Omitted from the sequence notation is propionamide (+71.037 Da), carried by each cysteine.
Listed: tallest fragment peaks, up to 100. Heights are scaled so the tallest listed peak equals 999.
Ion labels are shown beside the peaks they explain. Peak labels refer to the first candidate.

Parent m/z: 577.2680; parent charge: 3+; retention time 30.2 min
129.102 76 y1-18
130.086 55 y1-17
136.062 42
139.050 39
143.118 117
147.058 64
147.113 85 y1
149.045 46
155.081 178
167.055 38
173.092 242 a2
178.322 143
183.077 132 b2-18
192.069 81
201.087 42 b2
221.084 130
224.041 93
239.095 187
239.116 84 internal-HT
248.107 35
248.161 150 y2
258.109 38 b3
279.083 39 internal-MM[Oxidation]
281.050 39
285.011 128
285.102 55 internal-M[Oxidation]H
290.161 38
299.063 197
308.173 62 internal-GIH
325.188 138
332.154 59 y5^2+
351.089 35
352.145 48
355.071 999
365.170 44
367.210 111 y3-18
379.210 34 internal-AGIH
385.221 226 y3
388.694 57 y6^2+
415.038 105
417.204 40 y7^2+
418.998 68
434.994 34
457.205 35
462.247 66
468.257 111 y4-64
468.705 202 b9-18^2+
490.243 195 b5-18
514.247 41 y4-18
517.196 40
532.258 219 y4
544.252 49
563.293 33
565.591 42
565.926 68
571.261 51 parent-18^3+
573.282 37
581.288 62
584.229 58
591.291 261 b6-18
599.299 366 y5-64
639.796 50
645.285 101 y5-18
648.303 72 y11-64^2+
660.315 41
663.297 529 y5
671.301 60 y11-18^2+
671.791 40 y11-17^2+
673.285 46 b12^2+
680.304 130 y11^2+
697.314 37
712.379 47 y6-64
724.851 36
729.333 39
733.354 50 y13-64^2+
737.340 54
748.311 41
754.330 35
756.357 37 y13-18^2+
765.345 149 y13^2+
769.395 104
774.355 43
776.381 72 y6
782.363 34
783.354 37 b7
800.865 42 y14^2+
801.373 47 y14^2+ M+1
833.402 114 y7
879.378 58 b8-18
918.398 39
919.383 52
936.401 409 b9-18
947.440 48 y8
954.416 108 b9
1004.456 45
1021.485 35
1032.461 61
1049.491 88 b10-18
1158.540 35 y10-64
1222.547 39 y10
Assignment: EAGIHTCNGLMM[Oxidation]HTK - 98%
Modifications: oxidation on M12; Formula: C70H116N22O23S3; Theoretical neutral mass: 1728.7746 Da; Mass error: +4.4 ppm; Matched intensity: 56%; Cleavages seen: 13 of 14; Observed mass: 1728.782 Da; Specificity: one end was not made by the enzyme

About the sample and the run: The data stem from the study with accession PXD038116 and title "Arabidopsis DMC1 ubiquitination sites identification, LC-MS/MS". The sample: organism: Arabidopsis thaliana; material: recombinant DMC1 protein purified from Escherichia coli; treatment: in vitro ubiquitination assay. Cleaved with trypsin. Instrument used: Orbitrap Fusion Lumos.